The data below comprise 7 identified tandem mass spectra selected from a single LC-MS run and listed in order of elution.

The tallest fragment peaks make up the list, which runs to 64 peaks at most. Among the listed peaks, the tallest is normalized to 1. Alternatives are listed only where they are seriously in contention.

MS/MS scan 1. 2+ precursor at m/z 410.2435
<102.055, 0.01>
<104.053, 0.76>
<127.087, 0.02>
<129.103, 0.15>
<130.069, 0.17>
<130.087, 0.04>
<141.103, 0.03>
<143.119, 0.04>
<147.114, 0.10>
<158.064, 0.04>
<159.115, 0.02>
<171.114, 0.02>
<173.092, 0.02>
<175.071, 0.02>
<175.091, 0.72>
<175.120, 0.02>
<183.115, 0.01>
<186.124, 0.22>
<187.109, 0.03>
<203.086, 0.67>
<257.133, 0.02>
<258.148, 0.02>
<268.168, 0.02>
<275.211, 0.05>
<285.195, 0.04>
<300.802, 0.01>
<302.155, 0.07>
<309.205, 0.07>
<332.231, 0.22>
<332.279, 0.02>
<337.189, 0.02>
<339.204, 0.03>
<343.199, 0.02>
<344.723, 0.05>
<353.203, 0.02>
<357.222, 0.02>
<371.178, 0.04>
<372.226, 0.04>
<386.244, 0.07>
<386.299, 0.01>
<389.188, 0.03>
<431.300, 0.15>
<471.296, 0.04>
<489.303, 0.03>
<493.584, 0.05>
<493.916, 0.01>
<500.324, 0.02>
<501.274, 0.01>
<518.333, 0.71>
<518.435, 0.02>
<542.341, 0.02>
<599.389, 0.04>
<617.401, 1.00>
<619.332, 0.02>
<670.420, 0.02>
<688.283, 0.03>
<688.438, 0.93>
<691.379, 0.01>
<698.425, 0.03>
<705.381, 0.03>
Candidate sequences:
- MAVSVGKK: 99%
Calculated mass: 818.4684 Da
Error: +4.9 ppm
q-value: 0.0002
What each peak is: 104.05 = imm M; 129.10 = y1-H2O; 130.09 = y1-NH3; 143.12 = internal AV-CO; 147.11 = y1; 159.12 = internal VS-CO; 171.11 = internal AV; 175.09 = a2; 186.12 = internal GK; 187.11 = internal VS; 203.09 = b2; 258.15 = internal AVS; 275.21 = y2; 285.20 = internal VGK; 302.16 = b3; 309.21 = y6^2; 332.23 = y3; 337.19 = b7^2; 343.20 = internal VSVG; 344.72 = y7^2; 371.18 = b4-H2O; 372.23 = internal SVGK; 389.19 = b4; 431.30 = y4; 500.32 = y5-H2O; 518.33 = y5; 599.39 = y6-H2O; 617.40 = y6; 688.44 = y7

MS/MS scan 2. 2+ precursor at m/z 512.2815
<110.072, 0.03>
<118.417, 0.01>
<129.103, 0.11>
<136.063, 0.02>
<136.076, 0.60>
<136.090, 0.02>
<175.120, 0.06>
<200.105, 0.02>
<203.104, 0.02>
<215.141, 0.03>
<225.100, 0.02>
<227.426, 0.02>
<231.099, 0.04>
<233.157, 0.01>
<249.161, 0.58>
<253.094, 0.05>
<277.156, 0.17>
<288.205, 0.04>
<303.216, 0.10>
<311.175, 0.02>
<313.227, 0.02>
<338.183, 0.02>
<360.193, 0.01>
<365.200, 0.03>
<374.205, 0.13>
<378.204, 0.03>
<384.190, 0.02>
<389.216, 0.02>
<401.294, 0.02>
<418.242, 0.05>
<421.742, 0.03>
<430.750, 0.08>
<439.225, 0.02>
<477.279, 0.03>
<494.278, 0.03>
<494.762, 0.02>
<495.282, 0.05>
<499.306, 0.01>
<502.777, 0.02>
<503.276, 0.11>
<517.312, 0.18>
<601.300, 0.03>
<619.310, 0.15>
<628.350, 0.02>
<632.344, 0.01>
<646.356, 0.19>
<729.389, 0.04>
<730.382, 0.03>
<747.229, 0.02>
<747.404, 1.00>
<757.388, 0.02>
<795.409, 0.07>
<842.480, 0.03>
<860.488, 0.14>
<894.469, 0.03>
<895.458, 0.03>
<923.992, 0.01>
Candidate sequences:
- YLTEVDRK: 99%
Calculated mass: 1022.5397 Da
Error: +8.6 ppm
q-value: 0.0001
What each peak is: 129.10 = y1-H2O; 136.08 = imm Y; 203.10 = internal TE-CO; 215.14 = internal LT; 231.10 = internal TE; 249.16 = a2; 277.16 = b2; 303.22 = y2; 360.19 = b3-H2O; 365.20 = y6-H2O^2; 374.21 = y6^2; 378.20 = b3; 418.24 = y3; 421.74 = y7-H2O^2; 430.75 = y7^2; 439.23 = b7^2; 499.31 = y4-H2O; 503.28 = parent-H2O^2; 517.31 = y4; 628.35 = y5-H2O; 646.36 = y5; 729.39 = y6-H2O; 730.38 = y6-NH3; 747.40 = y6; 842.48 = y7-H2O; 860.49 = y7

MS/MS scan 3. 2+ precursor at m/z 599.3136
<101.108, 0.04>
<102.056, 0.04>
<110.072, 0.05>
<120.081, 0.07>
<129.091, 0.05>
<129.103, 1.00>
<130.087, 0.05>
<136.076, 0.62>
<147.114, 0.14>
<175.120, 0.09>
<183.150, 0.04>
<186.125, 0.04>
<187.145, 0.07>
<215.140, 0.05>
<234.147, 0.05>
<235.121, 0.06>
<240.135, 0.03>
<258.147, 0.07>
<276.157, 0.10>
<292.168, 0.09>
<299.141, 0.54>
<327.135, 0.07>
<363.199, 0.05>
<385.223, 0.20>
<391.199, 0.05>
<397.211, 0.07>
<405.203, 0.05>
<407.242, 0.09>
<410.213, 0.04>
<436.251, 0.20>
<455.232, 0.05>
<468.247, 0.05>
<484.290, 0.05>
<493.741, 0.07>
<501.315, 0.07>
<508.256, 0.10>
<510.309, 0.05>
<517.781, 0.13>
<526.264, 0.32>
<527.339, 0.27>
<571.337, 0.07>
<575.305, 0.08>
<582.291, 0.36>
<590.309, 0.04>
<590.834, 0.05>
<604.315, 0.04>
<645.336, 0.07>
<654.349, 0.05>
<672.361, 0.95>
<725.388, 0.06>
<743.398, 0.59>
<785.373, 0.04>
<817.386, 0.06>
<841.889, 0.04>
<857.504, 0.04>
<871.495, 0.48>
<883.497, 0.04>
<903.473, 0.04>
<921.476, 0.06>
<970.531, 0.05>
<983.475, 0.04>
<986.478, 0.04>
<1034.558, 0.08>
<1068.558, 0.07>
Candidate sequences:
- YYKAPGLEEK: 99%
Calculated mass: 1196.6077 Da
Error: +4.1 ppm
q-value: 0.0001
What each peak is: 101.11 = imm K; 102.06 = imm E; 129.10 = y1-H2O; 130.09 = y1-NH3; 136.08 = imm Y; 147.11 = y1; 258.15 = y2-H2O; 276.16 = y2; 292.17 = internal YK; 299.14 = a2; 327.14 = b2; 363.20 = y7-H2O^2; 397.21 = internal PGLE; 405.20 = y3; 436.25 = y8^2; 455.23 = b3; 508.26 = b4-H2O; 517.78 = y9^2; 526.26 = b4; 575.31 = y5; 590.31 = parent-H2O^2; 654.35 = y6-H2O; 672.36 = y6; 725.39 = y7-H2O; 743.40 = y7; 871.50 = y8; 1034.56 = y9

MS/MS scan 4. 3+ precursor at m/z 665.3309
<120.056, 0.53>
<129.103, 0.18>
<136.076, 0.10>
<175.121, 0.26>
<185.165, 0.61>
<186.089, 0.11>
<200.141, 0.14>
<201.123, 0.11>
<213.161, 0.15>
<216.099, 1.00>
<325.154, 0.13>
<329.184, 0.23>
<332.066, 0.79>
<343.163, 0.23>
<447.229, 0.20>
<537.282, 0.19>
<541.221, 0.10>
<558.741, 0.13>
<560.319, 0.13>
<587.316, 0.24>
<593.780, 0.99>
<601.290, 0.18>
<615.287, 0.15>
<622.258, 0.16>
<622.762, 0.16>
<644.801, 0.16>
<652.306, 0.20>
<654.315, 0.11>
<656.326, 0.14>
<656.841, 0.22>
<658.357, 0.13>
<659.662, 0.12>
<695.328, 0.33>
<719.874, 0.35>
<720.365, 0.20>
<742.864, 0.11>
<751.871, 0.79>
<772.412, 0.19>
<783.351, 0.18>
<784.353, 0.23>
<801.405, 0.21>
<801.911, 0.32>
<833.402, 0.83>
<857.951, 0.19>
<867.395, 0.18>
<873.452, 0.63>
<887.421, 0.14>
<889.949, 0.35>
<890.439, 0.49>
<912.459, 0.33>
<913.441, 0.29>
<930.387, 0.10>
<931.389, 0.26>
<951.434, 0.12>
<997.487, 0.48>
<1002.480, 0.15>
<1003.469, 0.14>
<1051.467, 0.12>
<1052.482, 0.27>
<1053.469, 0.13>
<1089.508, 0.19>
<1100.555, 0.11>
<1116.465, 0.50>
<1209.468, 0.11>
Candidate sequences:
- TNLYLTSHLM(+15.99)EDKQER: 99%
Calculated mass: 1992.9575 Da
Error: +6.7 ppm
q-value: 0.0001
What each peak is: 136.08 = imm Y; 175.12 = y1; 216.10 = b2; 329.18 = b3; 560.32 = y4; 587.32 = b5-H2O; 601.29 = y9^2; 644.80 = y10^2; 695.33 = y11^2; 719.87 = y12-CH4SO^2; 742.86 = y12-H2O^2; 751.87 = y12^2; 801.41 = y13-CH4SO^2; 801.91 = y13-CH4SO^2 isotope; 833.40 = y13^2; 857.95 = y14-CH4SO^2; 887.42 = y7-CH4SO; 889.95 = y14^2; 912.46 = b8-H2O; 913.44 = b8-NH3; 951.43 = y7; 997.49 = parent^2
Looks chimeric with: VIGQM(+15.99)MDGYAAR [z=2] - 213.16 = b2; 537.28 = y5; 652.31 = y6; 783.35 = y7; 930.39 = y8

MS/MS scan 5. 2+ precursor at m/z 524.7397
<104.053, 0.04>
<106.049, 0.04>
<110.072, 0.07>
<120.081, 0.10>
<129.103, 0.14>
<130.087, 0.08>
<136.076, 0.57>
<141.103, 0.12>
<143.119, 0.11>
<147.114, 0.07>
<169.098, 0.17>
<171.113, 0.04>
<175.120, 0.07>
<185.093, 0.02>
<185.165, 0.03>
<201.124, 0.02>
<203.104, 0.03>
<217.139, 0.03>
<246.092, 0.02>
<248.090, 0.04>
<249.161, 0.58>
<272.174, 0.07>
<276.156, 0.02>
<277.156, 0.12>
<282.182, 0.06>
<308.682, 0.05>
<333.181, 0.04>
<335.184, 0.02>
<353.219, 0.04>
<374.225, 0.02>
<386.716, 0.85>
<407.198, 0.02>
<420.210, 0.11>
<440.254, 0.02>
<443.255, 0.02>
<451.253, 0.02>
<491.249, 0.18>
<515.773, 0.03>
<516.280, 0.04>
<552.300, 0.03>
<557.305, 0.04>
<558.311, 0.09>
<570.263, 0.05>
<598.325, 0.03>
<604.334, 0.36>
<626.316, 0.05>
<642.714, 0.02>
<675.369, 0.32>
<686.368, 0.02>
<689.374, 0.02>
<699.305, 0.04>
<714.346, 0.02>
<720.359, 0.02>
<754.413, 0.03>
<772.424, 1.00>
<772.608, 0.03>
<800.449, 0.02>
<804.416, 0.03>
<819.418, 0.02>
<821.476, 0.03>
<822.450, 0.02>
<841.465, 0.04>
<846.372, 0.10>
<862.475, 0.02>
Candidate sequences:
- TTFEYMEK: 99%
Calculated mass: 1047.4583 Da
Error: +6.2 ppm
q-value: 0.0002
What each peak is: 104.05 = imm M; 120.08 = imm F; 129.10 = y1-H2O; 130.09 = y1-NH3; 136.08 = imm Y; 147.11 = y1; 185.09 = b2-H2O; 203.10 = b2; 276.16 = y2; 407.20 = y3; 570.26 = y4; 699.31 = y5; 846.37 = y6
Looks chimeric with: YLPALASGEK [z=2] - 277.16 = b2; 333.18 = y3; 420.21 = y4; 491.25 = y5; 604.33 = y6; 675.37 = y7; 772.42 = y8

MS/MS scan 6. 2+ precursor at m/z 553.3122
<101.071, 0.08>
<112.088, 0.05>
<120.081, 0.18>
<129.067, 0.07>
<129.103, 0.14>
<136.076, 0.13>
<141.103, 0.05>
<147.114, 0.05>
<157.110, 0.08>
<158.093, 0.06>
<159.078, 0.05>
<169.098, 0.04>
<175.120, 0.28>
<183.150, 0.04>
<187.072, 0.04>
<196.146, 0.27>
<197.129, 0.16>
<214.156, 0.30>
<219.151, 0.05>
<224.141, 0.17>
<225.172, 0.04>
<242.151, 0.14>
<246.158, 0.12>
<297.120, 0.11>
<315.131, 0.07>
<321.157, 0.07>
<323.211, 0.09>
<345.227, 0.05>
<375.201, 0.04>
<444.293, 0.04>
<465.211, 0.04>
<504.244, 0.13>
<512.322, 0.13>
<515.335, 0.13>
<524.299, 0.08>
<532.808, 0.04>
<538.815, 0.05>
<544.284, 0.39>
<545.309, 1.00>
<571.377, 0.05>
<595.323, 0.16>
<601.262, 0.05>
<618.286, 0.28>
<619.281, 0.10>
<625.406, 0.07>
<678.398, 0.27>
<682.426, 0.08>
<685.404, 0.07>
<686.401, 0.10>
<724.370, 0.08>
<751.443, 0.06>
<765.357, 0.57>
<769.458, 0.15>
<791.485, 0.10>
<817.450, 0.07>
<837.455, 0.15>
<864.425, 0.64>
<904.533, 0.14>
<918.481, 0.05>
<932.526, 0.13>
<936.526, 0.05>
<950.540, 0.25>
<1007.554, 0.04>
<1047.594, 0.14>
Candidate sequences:
- EGQIYAVAVR: 90%
Calculated mass: 1104.5928 Da
Error: +15.4 ppm
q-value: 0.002
What each peak is: 101.07 = imm Q; 112.09 = imm R-NH3; 136.08 = imm Y; 157.11 = y1-H2O; 158.09 = y1-NH3; 159.08 = a2; 175.12 = y1; 187.07 = b2; 297.12 = b3-H2O; 315.13 = b3; 345.23 = y3; 444.29 = y4; 515.34 = y5; 678.40 = y6; 791.49 = y7
Looks chimeric with: RLIEIGSYR [z=2] - 512.32 = b4; 595.32 = y5; 625.41 = b5; 682.43 = b6; 724.37 = y6; 769.46 = b7; 837.46 = y7; 932.53 = b8; 950.54 = y8

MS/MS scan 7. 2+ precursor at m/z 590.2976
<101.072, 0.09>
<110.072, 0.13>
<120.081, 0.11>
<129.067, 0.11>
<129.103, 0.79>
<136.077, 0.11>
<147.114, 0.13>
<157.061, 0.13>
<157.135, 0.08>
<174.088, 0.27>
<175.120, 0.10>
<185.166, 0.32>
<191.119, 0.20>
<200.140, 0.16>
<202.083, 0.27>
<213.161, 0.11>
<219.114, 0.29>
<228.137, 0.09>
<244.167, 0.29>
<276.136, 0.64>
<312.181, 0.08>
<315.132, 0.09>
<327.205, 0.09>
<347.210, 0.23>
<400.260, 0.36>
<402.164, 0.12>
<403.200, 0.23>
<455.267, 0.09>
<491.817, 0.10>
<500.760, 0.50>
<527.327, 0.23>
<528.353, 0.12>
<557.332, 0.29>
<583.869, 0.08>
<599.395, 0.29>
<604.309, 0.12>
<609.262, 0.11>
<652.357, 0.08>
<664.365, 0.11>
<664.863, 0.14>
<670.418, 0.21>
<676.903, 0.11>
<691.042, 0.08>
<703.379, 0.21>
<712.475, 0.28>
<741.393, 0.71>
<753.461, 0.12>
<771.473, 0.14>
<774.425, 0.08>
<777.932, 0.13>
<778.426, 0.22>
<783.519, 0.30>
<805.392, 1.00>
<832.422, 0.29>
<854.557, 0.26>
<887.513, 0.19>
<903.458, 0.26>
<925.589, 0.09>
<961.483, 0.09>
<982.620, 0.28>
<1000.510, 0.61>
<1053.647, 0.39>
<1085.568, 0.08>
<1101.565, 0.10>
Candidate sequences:
- AFGVPVTM(+15.99)EGR: 99%
Calculated mass: 1178.5754 Da
Error: +4.4 ppm
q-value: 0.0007
What each peak is: 120.08 = imm F; 175.12 = y1; 191.12 = a2; 219.11 = b2; 276.14 = b3; 403.20 = y7^2; 741.39 = y7-CH4SO; 805.39 = y7; 961.48 = y9
Looks chimeric with: KSDLILTPAEVERDGK [z=3] - 147.11 = y1; 557.33 = b5; 604.31 = y5; 670.42 = b6; 703.38 = y6; 832.42 = y7; 903.46 = y8; 1000.51 = y9; 1101.57 = y10

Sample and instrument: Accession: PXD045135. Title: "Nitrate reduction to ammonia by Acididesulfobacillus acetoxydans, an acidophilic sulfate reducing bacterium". The sample material stems from Acididesulfobacillus acetoxydans. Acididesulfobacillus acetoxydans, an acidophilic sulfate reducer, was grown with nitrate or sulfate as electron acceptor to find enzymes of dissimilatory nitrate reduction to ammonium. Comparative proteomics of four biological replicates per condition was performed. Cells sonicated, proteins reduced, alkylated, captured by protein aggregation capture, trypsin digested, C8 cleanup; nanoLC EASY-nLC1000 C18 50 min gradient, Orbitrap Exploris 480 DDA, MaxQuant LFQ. Sample details: strain: DSM 29876; material: cells; medium: anoxic basal medium with glycerol and yeast extract; time: mid-exponential phase; treatment: nitrate as electron acceptor (20 mM nitrate). Proteins were proteolysed with trypsin. Instrument used: Orbitrap Exploris 480. Fragmentation used: HCD.